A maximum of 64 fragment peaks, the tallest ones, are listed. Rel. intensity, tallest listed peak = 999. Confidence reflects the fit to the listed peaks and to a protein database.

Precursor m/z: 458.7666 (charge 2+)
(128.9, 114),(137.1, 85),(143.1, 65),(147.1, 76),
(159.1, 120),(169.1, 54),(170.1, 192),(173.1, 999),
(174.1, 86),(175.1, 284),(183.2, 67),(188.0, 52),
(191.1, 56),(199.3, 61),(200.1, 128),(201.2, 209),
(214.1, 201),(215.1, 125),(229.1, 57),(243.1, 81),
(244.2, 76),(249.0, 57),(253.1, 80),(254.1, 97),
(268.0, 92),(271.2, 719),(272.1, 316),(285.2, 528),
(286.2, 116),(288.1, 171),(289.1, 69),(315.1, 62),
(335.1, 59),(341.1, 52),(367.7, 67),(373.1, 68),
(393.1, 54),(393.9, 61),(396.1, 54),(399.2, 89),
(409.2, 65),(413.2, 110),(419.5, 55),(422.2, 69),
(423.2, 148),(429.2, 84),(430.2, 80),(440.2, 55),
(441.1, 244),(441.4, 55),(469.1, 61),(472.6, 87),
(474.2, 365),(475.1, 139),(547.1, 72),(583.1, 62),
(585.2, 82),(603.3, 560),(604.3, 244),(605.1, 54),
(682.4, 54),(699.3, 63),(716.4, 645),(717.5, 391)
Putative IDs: {"SLIEWIR": "very strong"}
Modified residues: none; Molecular formula: C43H69N11O11; Precursor error: +0.9 ppm; Matched intensity: 51%; Backbone bonds with an ion: 5 of 6; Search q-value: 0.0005; Protein match: TIGR03943 family protein (Tery_3808, Q10Y21); Taxon: Trichodesmium erythraeum; Observed mass: 915.519 Da
Peak assignments: y1+ +R (175.1), y2+ +I (288.1), y3+ +W (474.2), y4+ +E (603.3), y5+ +I (716.4), b2+ +SL (201.2), y2-NH3+ (271.2), y5-NH3+ (699.3), b2-H2O+ (183.2), a2+ (173.1), imm. W (159.1), y3+ M+1 (475.1), y4+ M+1 (604.3), y5+ M+1 (717.5)

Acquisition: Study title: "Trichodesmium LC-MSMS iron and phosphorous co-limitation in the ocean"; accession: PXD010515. Source organism: Trichodesmium erythraeum IMS101. The sample: strain: IMS101. Cleavage enzyme: trypsin. Instrument = Orbitrap Fusion. The fragment scans are low resolution (about ±0.5 m/z).